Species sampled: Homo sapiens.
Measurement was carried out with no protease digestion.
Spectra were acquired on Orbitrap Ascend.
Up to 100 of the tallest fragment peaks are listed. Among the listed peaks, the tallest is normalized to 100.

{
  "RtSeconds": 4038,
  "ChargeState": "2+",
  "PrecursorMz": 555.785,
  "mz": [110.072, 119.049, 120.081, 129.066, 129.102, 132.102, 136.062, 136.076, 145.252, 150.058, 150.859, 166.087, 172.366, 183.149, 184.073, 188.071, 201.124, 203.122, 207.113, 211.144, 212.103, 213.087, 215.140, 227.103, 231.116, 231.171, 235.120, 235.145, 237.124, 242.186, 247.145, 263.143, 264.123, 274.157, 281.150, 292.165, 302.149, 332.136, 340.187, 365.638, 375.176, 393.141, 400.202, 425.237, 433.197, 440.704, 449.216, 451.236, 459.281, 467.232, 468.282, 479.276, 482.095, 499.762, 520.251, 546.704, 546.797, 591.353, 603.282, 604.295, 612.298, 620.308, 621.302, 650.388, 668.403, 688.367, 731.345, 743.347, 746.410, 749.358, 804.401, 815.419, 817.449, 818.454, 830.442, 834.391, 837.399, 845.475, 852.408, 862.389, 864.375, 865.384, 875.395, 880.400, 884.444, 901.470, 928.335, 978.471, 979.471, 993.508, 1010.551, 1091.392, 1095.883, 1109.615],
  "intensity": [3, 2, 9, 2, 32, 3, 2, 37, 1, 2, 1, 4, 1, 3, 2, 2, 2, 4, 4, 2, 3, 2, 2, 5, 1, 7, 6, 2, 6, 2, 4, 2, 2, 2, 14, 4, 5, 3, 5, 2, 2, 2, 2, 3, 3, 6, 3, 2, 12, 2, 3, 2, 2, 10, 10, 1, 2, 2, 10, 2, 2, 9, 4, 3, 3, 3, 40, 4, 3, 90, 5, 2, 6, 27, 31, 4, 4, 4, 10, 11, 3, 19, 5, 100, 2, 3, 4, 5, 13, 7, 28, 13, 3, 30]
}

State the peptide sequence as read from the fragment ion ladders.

The neutral mass of the precursor (m/z 555.785, 2+) is 1109.555 Da.

Beginning at a proton (1.007), read the b ions from the N-terminus:
b2 235.120: +234.113 = possibly A + Y, or F + S, or H + P (order not shown)
b4 449.216: +214.096 = possibly D + V (order not shown)
b5 520.251: +71.035 = A
b6 621.302: +101.051 = T
b7 749.358: +128.056 = Q
b8 880.400: +131.042 = M
b9 979.471: +99.071 = V
Step from the last b ion to MH+ less water: 113.08 = L/I

These singly charged ions give only part of the sequence: [gap 234.113][gap 214.096]ATQMVL. L is written for L/I.

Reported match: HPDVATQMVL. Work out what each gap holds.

Gap 234.113 -> HP (234.112)
Gap 214.096 -> DV (214.095)
Whole peptide: calculated 1109.554 Da, measured 1109.555.

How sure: secure, 99%
Peak assignments: 132.102 y1, 231.171 y2, 235.120 b2, 449.216 b4, 520.251 b5, 621.302 b6, 749.358 b7, 880.400 b8, 440.704 b8++, 979.471 b9, 332.136 b3-H2O, 302.149 b6-H2O++, 731.345 b7-H2O, 862.389 b8-H2O, 852.408 a8, 203.122 int MV-CO, 213.087 int PD, 231.116 int MV, 612.298 int PDVATQ, 110.072 imm H